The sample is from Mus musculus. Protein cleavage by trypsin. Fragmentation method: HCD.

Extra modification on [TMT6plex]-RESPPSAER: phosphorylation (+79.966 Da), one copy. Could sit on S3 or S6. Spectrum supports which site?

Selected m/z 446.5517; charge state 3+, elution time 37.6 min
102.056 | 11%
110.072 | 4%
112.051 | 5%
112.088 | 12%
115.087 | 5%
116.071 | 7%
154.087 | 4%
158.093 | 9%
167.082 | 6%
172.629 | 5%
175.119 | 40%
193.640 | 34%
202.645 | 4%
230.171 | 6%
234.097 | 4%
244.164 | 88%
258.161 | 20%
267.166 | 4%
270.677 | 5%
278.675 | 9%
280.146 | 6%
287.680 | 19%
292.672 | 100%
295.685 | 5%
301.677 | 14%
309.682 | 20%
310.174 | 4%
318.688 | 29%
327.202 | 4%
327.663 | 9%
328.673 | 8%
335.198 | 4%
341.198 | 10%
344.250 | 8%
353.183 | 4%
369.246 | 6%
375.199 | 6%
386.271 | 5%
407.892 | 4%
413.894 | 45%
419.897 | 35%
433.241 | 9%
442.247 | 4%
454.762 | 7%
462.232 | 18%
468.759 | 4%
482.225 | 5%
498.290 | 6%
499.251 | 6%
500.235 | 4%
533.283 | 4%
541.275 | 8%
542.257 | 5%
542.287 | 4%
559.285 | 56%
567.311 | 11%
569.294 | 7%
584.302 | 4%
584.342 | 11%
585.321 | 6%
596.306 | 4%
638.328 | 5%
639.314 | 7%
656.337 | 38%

Modification at S3 explains y4 at 462.232, y5 at 559.285 and y6 at 656.337; modification at S6 does not. Site: S3. Peptide: [TMT6plex]-RES[Phospho]PPSAER.

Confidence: 0.99
Annotated peaks: E immonium (102.056) | R-NH3 immonium (112.088) | y1-NH3 (158.093) | y1 (175.119) | b1 2+ (193.640) | tag ion (230.171) | b2 2+ (258.161) | y5 2+ (280.146) | b3-H3PO4 2+ (292.672) | y6 2+ (328.673) | b4-H3PO4 2+ (341.198) | int. PPSA (353.183) | y3 (375.199) | b1 (386.271) | precursor-H3PO4 3+ (413.894) | b6-H3PO4 2+ (433.241) | y4 (462.232) | b7-H3PO4 2+ (468.759) | b6 2+ (482.225) | b2-NH3 (498.290) | b8-H3PO4 2+ (533.283) | y5-H2O (541.275) | y5-NH3 (542.257) | y5 (559.285) | b3-H3PO4 (584.342) | y6-H2O (638.328) | y6-NH3 (639.314) | y6 (656.337)